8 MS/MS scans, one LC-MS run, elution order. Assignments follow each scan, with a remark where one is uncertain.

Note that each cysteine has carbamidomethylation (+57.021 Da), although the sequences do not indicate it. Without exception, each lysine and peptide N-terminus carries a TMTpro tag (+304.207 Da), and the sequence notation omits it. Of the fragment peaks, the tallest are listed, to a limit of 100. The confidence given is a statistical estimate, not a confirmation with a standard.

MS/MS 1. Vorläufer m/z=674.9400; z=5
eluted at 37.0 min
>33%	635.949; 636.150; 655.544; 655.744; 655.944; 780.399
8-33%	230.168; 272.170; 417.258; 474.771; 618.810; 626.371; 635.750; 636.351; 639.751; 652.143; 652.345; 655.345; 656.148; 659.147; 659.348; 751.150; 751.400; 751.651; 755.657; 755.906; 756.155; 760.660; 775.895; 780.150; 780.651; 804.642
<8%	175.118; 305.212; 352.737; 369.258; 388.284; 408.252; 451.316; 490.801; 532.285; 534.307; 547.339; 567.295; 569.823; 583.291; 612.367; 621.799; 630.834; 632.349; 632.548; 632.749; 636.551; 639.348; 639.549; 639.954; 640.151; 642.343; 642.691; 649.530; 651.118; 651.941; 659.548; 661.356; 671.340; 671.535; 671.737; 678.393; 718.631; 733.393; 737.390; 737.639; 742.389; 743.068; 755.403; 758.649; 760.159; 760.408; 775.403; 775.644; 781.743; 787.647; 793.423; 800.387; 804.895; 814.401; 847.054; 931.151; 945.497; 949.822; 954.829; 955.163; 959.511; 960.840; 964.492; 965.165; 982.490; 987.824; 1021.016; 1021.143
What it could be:
#1 KSSS(ph)ISEEKGDS(ph)DDEKPR	very low, 20%
#2 KS(ph)SSISEEKGDS(ph)DDEKPR	very low, 15%
#3 KSS(ph)SISEEKGDS(ph)DDEKPR	very low, 15%
#4 KSSS(ph)IS(ph)EEKGDSDDEKPR	very low, 10%
Identified fragments (best match):
175.12  y1
272.17  y2
305.21  whole tag
352.74  y3(2+)
369.26  b1(2+)
408.25  y4-H2O(2+)
417.26  y4(2+)
474.77  y5(2+)
490.80  b4-H3PO4(2+)
532.29  y6(2+)
547.34  b5-H3PO4(2+)
630.83  b6-H2O(2+)
655.35  precursor-H3PO4(5+)
671.34  precursor-H2O(5+)
671.54  precursor-NH3(5+)
671.74  precursor-NH3(5+) 13C

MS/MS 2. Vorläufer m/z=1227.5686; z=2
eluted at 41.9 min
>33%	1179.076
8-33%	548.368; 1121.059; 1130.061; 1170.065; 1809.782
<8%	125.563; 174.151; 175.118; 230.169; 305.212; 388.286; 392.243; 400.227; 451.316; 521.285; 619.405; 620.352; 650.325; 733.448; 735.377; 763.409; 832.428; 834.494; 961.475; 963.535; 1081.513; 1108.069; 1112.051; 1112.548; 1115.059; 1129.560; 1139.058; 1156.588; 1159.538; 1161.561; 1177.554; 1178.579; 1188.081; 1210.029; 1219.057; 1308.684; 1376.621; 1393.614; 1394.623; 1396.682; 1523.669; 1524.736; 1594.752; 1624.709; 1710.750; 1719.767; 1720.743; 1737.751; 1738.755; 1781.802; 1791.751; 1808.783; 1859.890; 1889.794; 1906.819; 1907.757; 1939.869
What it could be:
#1 SEEIS(ph)ESESEETNAPK	fairly high, 90%
#2 SEEISES(ph)ESEETNAPK	very low, 5%
Elemental formula: C86[13C]14H163N20[15N]4O44P | Theoretical neutral mass: 2453.1344 Da | Error: -4.8 ppm | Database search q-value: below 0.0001
Identified fragments (best match):
305.21  whole tag
392.24  b1
451.32  y1
521.29  b2
548.37  y2
619.41  y3
650.33  b3
733.45  y4
763.41  b4
832.43  b5-H3PO4
834.49  y5
961.48  b6-H3PO4
963.54  y6
1177.55  b8-H3PO4
1178.58  precursor-H3PO4(2+)
1219.06  precursor-NH3(2+)
1393.61  b10-H3PO4
1737.75  b13-H3PO4
1738.76  b13-H3PO4 13C
1808.78  b14-H3PO4

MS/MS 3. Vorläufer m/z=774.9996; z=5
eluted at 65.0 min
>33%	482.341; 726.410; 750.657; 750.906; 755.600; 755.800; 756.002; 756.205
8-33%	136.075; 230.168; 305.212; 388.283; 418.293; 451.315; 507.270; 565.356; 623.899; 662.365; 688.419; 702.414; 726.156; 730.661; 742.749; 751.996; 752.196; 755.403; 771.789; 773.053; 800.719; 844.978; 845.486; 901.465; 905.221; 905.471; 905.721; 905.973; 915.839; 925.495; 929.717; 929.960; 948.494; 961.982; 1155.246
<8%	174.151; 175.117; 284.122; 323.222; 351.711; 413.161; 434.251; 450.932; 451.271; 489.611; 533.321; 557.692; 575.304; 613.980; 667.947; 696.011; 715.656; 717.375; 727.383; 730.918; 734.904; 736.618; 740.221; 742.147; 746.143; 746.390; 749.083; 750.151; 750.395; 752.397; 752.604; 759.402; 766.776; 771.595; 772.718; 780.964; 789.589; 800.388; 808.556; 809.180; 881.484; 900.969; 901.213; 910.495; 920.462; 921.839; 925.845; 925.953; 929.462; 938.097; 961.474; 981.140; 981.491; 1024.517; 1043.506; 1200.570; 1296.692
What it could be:
#1 LLKPGEEPSEY(ph)TDEEDTKDHNK	low, 60%
#2 LLKPGEEPSEYT(ph)DEEDTKDHNK	very low, 15%
#3 LLKPGEEPSEYTDEEDT(ph)KDHNK	very low, 10%
Identified fragments (best match):
136.08  immonium Y
305.21  whole tag
351.71  y3(2+)
418.29  b1
450.93  y6(3+)
451.32  y1
482.34  b3(2+)
565.36  y2
575.30  y9(3+)
623.90  b6(2+)
688.42  b7(2+)
702.41  y3
755.40  precursor-H3PO4(5+)
771.60  precursor-NH3(5+)
771.79  precursor-NH3(5+) 13C
844.98  b10(2+)
845.49  b10(2+) 13C
961.47  y11-H2O(2+)
961.98  y11-NH3(2+)

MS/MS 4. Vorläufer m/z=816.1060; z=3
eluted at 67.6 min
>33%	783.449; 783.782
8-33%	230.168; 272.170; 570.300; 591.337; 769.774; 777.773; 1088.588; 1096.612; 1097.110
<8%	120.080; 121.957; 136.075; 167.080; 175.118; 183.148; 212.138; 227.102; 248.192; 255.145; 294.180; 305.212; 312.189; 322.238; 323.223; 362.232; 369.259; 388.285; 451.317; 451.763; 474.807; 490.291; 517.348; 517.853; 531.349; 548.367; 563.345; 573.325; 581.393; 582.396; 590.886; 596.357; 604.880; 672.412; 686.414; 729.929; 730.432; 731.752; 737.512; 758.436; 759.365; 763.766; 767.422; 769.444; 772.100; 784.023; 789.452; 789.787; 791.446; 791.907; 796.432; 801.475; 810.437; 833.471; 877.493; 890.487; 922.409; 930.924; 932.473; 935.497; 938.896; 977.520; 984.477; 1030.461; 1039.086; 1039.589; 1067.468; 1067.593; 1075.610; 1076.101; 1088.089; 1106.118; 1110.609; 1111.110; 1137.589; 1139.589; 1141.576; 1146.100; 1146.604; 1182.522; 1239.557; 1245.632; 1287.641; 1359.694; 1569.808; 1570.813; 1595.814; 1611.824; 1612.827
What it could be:
#1 KPNIFYSGPAS(ph)PARPR	high, 99%
Elemental formula: C96[13C]14H175N26[15N]4O30P | Theoretical neutral mass: 2445.3179 Da | Error: -8.9 ppm | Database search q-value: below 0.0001 | Source protein: ATPase family AAA domain-containing protein 2 (ATAD2, Q6PL18) | Residues: 317-332
Identified fragments:
120.08  immonium F
136.08  immonium Y
175.12  y1
255.15  y2-NH3
272.17  y2
305.21  whole tag
369.26  b1(2+)
474.81  b3(2+)
531.35  b4(2+)
596.36  y5
604.88  b5(2+)
686.41  b6(2+)
729.93  b7(2+)
730.43  b7(2+) 13C
737.51  b1
758.44  b8(2+)
783.45  precursor-H3PO4(3+)
783.78  precursor-H3PO4(3+) 13C
810.44  precursor-NH3(3+)
833.47  y8-H3PO4
890.49  y9-H3PO4
977.52  y10-H3PO4
1039.09  b14-H3PO4(2+)
1039.59  b14-H3PO4(2+) 13C
1287.64  y12-H3PO4
1611.82  y15-H3PO4
1612.83  y15-H3PO4 13C

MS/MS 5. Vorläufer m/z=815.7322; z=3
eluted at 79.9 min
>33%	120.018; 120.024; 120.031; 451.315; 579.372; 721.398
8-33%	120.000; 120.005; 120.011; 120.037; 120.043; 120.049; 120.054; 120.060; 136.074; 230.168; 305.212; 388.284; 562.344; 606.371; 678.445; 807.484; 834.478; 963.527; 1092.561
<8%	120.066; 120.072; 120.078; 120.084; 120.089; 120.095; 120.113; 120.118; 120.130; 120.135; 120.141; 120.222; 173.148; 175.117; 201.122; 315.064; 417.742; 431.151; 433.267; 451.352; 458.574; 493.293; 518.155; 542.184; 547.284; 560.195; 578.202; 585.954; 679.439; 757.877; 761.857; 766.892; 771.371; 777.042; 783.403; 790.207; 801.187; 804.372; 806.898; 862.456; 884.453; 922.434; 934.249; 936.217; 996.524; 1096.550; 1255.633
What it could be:
#1 TSLDIEEYS(ph)DTEVQK	medium, 65%
#2 TSLDIEEYSDT(ph)EVQK	very low, 30%
#3 TSLDIEEY(ph)SDTEVQK	very low, 5%
Source protein: Thiopurine S-methyltransferase (TPMT, P51580) | Residues: 6-20
Identified fragments (best match):
136.07  immonium Y
305.21  whole tag
451.32  y1
493.29  b2
562.34  y2-NH3
579.37  y2
606.37  b3
678.45  y3
721.40  b4
807.48  y4
834.48  b5
963.53  b6
1092.56  b7
1255.63  b8

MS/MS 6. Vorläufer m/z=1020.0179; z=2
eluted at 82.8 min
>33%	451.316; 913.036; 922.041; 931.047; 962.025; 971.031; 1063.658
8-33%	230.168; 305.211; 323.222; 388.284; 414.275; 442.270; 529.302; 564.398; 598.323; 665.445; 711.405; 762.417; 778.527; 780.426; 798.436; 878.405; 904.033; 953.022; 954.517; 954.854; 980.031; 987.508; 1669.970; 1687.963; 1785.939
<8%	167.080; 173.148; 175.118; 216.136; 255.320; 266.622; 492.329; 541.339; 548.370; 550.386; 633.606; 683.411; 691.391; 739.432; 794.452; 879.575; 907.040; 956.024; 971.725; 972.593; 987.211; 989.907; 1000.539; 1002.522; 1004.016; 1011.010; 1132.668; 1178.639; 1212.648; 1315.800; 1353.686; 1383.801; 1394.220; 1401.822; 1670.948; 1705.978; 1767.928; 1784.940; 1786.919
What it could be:
#1 HSS(ph)IS(ph)PSTLTLK	fairly high, 95%
Elemental formula: C71[13C]14H147N17[15N]4O31P2 | Theoretical neutral mass: 2038.0398 Da | Error: -9.1 ppm | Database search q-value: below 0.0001
Identified fragments:
305.21  whole tag
414.28  a1
442.27  b1
451.32  y1
529.30  b2
564.40  y2
598.32  b3-H3PO4
665.45  y3
711.41  b4-H3PO4
778.53  y4
878.41  b5-H3PO4
879.58  y5
971.03  precursor-H3PO4(2+)
1011.01  precursor-H2O(2+)
1063.66  y7
1212.65  y8-H2O

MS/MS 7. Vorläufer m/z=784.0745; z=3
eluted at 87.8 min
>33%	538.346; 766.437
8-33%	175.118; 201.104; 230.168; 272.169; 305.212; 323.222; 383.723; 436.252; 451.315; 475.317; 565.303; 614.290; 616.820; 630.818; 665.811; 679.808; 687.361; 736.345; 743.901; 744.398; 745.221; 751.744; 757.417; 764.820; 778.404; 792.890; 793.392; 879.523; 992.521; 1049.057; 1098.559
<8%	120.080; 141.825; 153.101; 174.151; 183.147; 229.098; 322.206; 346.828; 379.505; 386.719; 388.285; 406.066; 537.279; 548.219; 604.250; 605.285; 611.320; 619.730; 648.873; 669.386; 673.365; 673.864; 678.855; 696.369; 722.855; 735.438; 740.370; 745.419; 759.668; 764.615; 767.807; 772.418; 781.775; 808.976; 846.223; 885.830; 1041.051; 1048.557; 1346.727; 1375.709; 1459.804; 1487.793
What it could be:
#1 RQNS(ph)VNSGMLLPMSK	high, 98%
Elemental formula: C84[13C]14H171N24[15N]4O31PS2 | Theoretical neutral mass: 2349.2195 Da | Error: -7.6 ppm | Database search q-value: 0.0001 | Source protein: PH domain leucine-rich repeat-containing protein phosphatase 2 (PHLPP2, Q6ZVD8) | Residues: 1207-1221
Identified fragments:
201.10  internal-PM-CO
229.10  internal-PM
305.21  whole tag
383.72  y4(2+)
386.72  b4-H3PO4(2+)
436.25  b5-H3PO4(2+)
451.32  y1
538.35  y2
565.30  b8-H3PO4(2+)
605.29  b8-H2O(2+)
614.29  b8(2+)
630.82  b9-H3PO4(2+)
669.39  y3
679.81  b9(2+)
687.36  b10-H3PO4(2+)
736.35  b10(2+)
743.90  b11-H3PO4(2+)
744.40  b11-H3PO4(2+) 13C
766.44  y4
778.40  precursor-NH3(3+)
792.89  b11(2+)
793.39  b11(2+) 13C
879.52  y5

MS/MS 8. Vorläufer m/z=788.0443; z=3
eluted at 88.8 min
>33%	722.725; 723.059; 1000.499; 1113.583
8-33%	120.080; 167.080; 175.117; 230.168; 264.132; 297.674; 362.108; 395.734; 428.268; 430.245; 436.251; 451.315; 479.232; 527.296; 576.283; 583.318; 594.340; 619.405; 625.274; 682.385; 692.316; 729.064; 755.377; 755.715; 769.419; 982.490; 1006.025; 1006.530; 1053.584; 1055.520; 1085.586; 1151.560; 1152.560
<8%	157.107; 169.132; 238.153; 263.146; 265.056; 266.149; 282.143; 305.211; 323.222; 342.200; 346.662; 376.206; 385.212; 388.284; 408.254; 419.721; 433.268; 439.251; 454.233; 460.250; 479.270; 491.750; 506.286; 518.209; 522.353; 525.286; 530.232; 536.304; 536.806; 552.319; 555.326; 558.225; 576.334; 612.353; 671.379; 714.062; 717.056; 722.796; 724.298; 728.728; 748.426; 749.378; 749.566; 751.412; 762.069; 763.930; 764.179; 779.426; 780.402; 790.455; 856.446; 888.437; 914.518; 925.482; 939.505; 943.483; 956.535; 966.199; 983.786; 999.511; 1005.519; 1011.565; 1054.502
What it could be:
#1 MFVSSSGLPPS(ph)PVPS(ph)PRR	high, 99%
Elemental formula: C92[13C]7H163N25[15N]2O33P2S | Theoretical neutral mass: 2361.1278 Da | Error: -7.1 ppm | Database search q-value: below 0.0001
Identified fragments:
120.08  immonium F
157.11  y1-H2O
175.12  y1
265.06  internal-PS(ph)
297.67  y5-H3PO4(2+)
305.21  whole tag
346.66  y5(2+)
362.11  internal-PPS(ph)
395.73  y7-H3PO4(2+)
408.25  a1
428.27  y3
436.25  b1
479.23  y8-H3PO4(2+)
518.21  internal-PS(ph)PR
555.33  a2
558.23  internal-PPS(ph)PV
576.28  y10-H3PO4(2+)
583.32  b2
594.34  y5-H3PO4
625.27  y10(2+)
682.39  b3
692.32  y5
751.41  b4-H2O
755.38  precursor-H3PO4(3+)
755.72  precursor-H3PO4(3+) 13C
769.42  b4
790.46  y7-H3PO4
856.45  b5
888.44  y7
943.48  b6
982.49  b7-H2O
1000.50  b7
1054.50  y9-H3PO4
1085.59  a8
1113.58  b8
1151.56  y10-H3PO4
1152.56  y10-H3PO4 13C

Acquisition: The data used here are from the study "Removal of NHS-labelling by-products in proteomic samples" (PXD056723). The study covers Homo sapiens and Bos taurus. Sample conditions: strain: Expi293; material: cell line tryptic peptides; treatment: pooled quench conditions; extract: phosphopeptide enriched (Zr IMAC); pooled channels: Tris, hydroxylamine, methylamine quench. Proteolytic enzyme: trypsin. Instrument used: Orbitrap Ascend. Fragmentation used: HCD.